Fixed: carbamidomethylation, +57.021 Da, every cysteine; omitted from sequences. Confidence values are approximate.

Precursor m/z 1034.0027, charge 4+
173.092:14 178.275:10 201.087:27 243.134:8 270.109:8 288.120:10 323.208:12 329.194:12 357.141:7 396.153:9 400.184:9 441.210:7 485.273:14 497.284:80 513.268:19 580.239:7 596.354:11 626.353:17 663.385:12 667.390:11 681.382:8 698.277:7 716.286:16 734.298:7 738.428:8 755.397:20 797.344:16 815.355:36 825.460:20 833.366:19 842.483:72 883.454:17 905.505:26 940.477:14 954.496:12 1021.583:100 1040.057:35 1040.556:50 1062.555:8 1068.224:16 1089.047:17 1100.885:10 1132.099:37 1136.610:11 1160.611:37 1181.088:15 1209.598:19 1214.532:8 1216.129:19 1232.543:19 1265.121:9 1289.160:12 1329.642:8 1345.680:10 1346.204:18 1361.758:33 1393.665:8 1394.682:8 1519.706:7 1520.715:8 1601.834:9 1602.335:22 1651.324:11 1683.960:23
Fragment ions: a2 = 173.092; b2 = 201.087; int(LE) = 243.134; b3-H2O = 270.109; b3 = 288.120; int(PPK) = 323.208; y3 = 329.194; b4-H2O = 357.141; int(PSSAG) = 400.184; y5 = 497.284; int(PSSAGI) = 513.268; y6 = 596.354; int(PPKPKD) = 663.385; y7 = 667.390; y14^2+ = 681.382; b9-H2O = 716.286; b9 = 734.298; y8 = 738.428; b10-H2O = 815.355; y9 = 825.460; b10 = 833.366; y17^2+ = 842.483; y19-H3PO4^2+ = 905.505; y19^2+ = 954.496; y11 = 1021.583; y22-H3PO4^2+ = 1040.057; y22-H3PO4^2+ M+1 = 1040.556; y22^2+ = 1089.047; y34^3+ = 1100.885; y24-H3PO4^2+ = 1132.099; y12 = 1136.610; y25-H3PO4^2+ = 1160.611; y24^2+ = 1181.088; y25^2+ = 1209.598; b15-H2O = 1214.532; b15 = 1232.543; y26-NH3^2+ = 1265.121; y27-H3PO4^2+ = 1289.160; y27-NH3^2+ = 1329.642; y14 = 1361.758; y28^2+ = 1394.682; y34-H3PO4^2+ = 1601.834; y34-H3PO4^2+ M+1 = 1602.335; y17 = 1683.960
Call: AESSSGGGTVPSSAGILEQGPSPGDGS(ph)PPKPKDPVSAAVPAPGR (very high)
PTMs: phosphorylation on S27
Formula: C172H279N50O66P
Calculated mass: 4131.9750 Da
Precursor error: +1.6 ppm
Matched intensity: 80%
Observed mass: 4131.982 Da

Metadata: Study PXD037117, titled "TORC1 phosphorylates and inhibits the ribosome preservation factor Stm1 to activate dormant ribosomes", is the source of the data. Species in the dataset: Saccharomyces cerevisiae and Homo sapiens. Conditions of this sample: extract: phosphopeptides (Fe(III)-IMAC enrichment). Instrument | Orbitrap Fusion Lumos.